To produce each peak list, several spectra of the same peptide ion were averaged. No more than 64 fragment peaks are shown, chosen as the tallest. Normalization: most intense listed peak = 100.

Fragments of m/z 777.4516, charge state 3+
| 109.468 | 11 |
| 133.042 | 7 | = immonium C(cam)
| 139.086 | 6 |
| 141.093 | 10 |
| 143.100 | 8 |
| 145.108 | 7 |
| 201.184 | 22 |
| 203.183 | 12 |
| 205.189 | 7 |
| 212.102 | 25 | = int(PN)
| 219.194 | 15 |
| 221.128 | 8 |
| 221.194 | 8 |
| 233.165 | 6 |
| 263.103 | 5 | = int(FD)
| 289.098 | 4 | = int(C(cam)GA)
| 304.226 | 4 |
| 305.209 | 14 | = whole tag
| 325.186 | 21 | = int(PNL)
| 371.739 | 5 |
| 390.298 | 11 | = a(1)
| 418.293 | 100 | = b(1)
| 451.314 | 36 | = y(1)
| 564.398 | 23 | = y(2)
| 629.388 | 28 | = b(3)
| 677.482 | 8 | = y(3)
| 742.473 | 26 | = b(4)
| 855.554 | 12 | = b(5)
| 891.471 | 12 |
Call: (itraq8)-IPNLIFDC(cam)GATFLLK(itraq8)
Confidence: 0.99
Modifications: an iTRAQ 8-plex tag on the N-terminus, carbamidomethylation on C8 and an iTRAQ 8-plex tag on K15
Calculated mass: 2329.3329 Da
Intensity explained: 69%

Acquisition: The sample under study is from Arabidopsis thaliana. Fragmented by HCD.